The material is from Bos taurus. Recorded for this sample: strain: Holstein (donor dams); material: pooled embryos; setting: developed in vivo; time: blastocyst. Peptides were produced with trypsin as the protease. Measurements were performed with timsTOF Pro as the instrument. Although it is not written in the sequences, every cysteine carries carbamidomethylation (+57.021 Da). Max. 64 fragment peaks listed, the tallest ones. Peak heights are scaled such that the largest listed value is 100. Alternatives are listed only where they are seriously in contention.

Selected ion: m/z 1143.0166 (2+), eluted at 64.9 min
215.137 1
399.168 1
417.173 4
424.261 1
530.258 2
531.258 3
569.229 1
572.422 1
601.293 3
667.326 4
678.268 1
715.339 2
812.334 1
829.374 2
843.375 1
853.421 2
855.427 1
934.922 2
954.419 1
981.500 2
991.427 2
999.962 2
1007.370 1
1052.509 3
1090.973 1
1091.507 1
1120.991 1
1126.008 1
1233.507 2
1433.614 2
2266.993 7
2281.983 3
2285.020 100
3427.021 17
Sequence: TWELANNM[Oxidation]QEAQSVDEIYK
Probability: 0.99
Alternatives: -
Modifications: oxidation on M8
Molecular formula: C98H149N25O36S
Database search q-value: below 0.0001
Protein's organism: Bos taurus
Observed mass: 2284.019 Da
Order taken from the database: T1-E3, M8-E10, S13-V14, D15-K19
What each peak is: b3-H2O 399.168, b3 417.173, b4 530.258, b5 601.293, y5 667.326, b6 715.339, b7-NH3 812.334, b7 829.374, y7 853.421, y16^2 934.922, y8 981.500, y9 1052.509, b10 1233.507, parent 2285.020